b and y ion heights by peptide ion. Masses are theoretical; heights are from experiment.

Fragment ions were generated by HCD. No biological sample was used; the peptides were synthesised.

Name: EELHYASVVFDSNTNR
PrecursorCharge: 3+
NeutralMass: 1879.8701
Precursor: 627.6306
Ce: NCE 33
mass: [175.119, 259.092, 289.162, 296.146, 353.659, 390.210, 415.688, 427.194, 465.222, 476.728, 504.252, 509.235, 514.756, 591.284, 672.299, 706.311, 743.336, 830.368, 853.380, 929.436, 952.448, 1028.505, 1175.573]
I: [98, 20, 62, 5, 6, 150, 13, 68, 20, 8, 210, 175, 10, 915, 184, 999, 233, 301, 954, 282, 142, 185, 7]
ann: ["y1", "b2", "y2", "y5^2+", "y6^2+", "y3", "b7^2+", "y7^2+", "b8^2+", "y8^2+", "y4", "b4", "b9^2+", "y5", "b5", "y6", "b6", "b7", "y7", "b8", "y8", "b9", "b10"]

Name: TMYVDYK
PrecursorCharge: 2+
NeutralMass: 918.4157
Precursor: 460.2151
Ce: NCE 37
mass: [147.113, 233.095, 310.176, 425.203, 524.271, 687.335, 818.375]
I: [548, 179, 999, 365, 179, 241, 25]
ann: ["y1", "b2", "y2", "y3", "y4", "y5", "y6"]

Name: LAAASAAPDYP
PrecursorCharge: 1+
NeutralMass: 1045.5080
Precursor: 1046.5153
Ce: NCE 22
mass: [256.166, 279.134, 327.203, 394.161, 414.235, 485.272, 491.214, 556.309, 562.251, 633.288, 653.362, 720.320, 768.389, 791.357, 862.394, 931.452]
I: [7, 47, 30, 7, 45, 289, 999, 759, 262, 32, 32, 24, 89, 23, 22, 681]
ann: ["b3", "y2", "b4", "y3", "b5", "b6", "y4", "b7", "y5", "y6", "b8", "y7", "b9", "y8", "y9", "b10"]

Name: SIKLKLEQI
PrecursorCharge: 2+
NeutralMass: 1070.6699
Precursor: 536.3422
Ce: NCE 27
mass: [132.102, 201.123, 260.160, 389.203, 406.766, 436.284, 442.302, 470.795, 630.382, 683.481, 743.466, 812.524, 871.561, 940.583]
I: [168, 403, 197, 51, 47, 957, 194, 275, 229, 125, 676, 218, 999, 103]
ann: ["y1", "b2", "y2", "y3", "b7^2+", "y7^2+", "b4", "b8^2+", "y5", "b6", "y6", "b7", "y7", "b8"]

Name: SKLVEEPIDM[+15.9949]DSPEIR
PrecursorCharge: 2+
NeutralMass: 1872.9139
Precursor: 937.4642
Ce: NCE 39
mass: [175.119, 216.134, 288.203, 329.218, 428.287, 514.298, 557.329, 594.782, 601.330, 686.372, 716.357, 773.359, 863.393, 978.420, 1188.557]
I: [296, 549, 442, 368, 65, 199, 40, 22, 999, 38, 80, 23, 49, 57, 75]
ann: ["y1", "b2", "y2", "b3", "b4", "y4", "b5", "y10^2+", "y5", "b6", "y6", "y13^2+", "y7", "y8", "y10"]

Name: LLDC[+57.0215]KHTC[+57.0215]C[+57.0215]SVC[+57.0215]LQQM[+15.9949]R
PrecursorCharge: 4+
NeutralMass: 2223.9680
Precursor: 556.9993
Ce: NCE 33
mass: [175.119, 227.175, 322.154, 342.202, 426.197, 450.213, 578.271, 594.752, 638.268, 687.802, 691.356, 767.817, 851.386, 1028.465]
I: [396, 351, 236, 131, 61, 999, 932, 238, 622, 541, 481, 211, 238, 83]
ann: ["y1", "b2", "y2", "b3", "y6^2+", "y3", "y4", "b9^2+", "b10^2+", "b11^2+", "y5", "b12^2+", "y6", "b8"]

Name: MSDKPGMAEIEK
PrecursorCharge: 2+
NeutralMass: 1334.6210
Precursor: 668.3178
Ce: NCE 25
mass: [147.113, 219.080, 276.155, 334.107, 389.239, 437.721, 462.202, 474.202, 501.768, 518.282, 530.744, 559.282, 589.319, 595.265, 602.798, 616.276, 720.360, 747.316, 777.381, 818.354, 874.434, 947.396, 1002.529, 1060.480, 1117.556, 1189.523, 1204.588]
I: [134, 46, 86, 118, 77, 12, 172, 25, 181, 21, 11, 95, 39, 13, 160, 8, 15, 27, 54, 20, 999, 85, 41, 79, 48, 87, 37]
ann: ["y1", "b2", "y2", "b3", "y3", "y8^2+", "b4", "b9^2+", "y9^2+", "y4", "b10^2+", "y10^2+", "y5", "b11^2+", "y11^2+", "b6", "y6", "b7", "y7", "b8", "y8", "b9", "y9", "b10", "y10", "b11", "y11"]

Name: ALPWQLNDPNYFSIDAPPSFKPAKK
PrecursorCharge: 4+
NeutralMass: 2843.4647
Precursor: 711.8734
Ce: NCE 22
mass: [147.113, 185.128, 282.181, 433.587, 443.298, 462.598, 468.261, 500.303, 511.621, 535.821, 565.975, 593.335, 596.319, 636.340, 649.877, 674.683, 693.393, 709.403, 712.697, 750.392, 766.927, 793.078, 823.446, 848.459, 855.104, 887.455, 905.480, 938.473, 954.007, 999.599, 1011.520, 1149.569, 1312.632, 1459.700]
I: [17, 67, 15, 35, 15, 43, 22, 157, 109, 190, 51, 510, 76, 253, 299, 71, 999, 87, 56, 59, 589, 29, 48, 92, 12, 121, 30, 82, 69, 32, 20, 115, 64, 8]
ann: ["y1", "b2", "b3", "y12^3+", "y4", "y13^3+", "b4", "y9^2+", "y14^3+", "y10^2+", "y15^3+", "y11^2+", "b5", "y17^3+", "y12^2+", "y18^3+", "y13^2+", "b6", "y19^3+", "y20^3+", "y14^2+", "y21^3+", "b7", "y15^2+", "y22^3+", "y23^3+", "y16^2+", "b8", "y17^2+", "y9", "y18^2+", "b10", "b11", "b12"]

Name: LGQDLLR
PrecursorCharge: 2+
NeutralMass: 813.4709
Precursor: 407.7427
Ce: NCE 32
mass: [171.113, 175.119, 258.661, 288.203, 299.171, 322.690, 401.287, 414.198, 516.314, 527.282, 644.373, 701.394]
I: [112, 230, 1, 117, 16, 6, 265, 30, 300, 10, 244, 999]
ann: ["b2", "y1", "y4^2+", "y2", "b3", "y5^2+", "y3", "b4", "y4", "b5", "y5", "y6"]

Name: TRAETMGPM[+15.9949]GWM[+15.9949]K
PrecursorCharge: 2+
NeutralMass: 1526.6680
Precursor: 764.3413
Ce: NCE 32
mass: [147.113, 294.148, 458.236, 537.249, 559.283, 690.324, 747.345, 991.434, 1048.455, 1234.534]
I: [488, 749, 495, 194, 165, 514, 999, 247, 559, 386]
ann: ["y1", "y2", "b4", "y4", "b5", "b6", "b7", "b9", "b10", "b11"]

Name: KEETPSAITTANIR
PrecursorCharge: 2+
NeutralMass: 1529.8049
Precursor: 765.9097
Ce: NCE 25
mass: [175.119, 258.145, 387.187, 473.283, 488.235, 522.296, 572.820, 574.331, 675.378, 743.357, 788.462, 856.441, 946.532, 1043.584, 1144.632, 1273.675, 1402.717]
I: [104, 68, 79, 57, 290, 74, 139, 50, 139, 107, 116, 62, 62, 999, 159, 184, 224]
ann: ["y1", "b2", "b3", "y4", "b4", "y10^2+", "y11^2+", "y5", "y6", "b7", "y7", "b8", "y9", "y10", "y11", "y12", "y13"]

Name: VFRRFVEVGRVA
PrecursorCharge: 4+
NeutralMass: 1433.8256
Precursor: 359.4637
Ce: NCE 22
mass: [189.123, 201.627, 251.161, 312.180, 345.224, 353.711, 402.246, 403.245, 416.244, 445.926, 467.767, 501.314, 517.301]
I: [40, 15, 34, 27, 45, 52, 820, 392, 130, 90, 999, 135, 37]
ann: ["y2", "y4^2+", "y5^2+", "b7^3+", "y3", "b5^2+", "y4", "b3", "b10^3+", "y11^3+", "b7^2+", "y5", "b8^2+"]

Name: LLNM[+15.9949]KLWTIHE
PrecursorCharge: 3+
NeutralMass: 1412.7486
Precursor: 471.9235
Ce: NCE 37
mass: [148.060, 227.175, 285.119, 341.218, 398.203, 463.758, 488.254, 499.251, 537.276, 594.298, 616.349, 650.840, 685.330, 798.414, 926.509, 1016.560, 1073.545]
I: [39, 80, 999, 34, 119, 46, 13, 155, 32, 21, 25, 6, 238, 154, 82, 6, 11]
ann: ["y1", "b2", "y2", "b3", "y3", "y7^2+", "b4", "y4", "y8^2+", "y9^2+", "b5", "y10^2+", "y5", "y6", "y7", "b8", "y8"]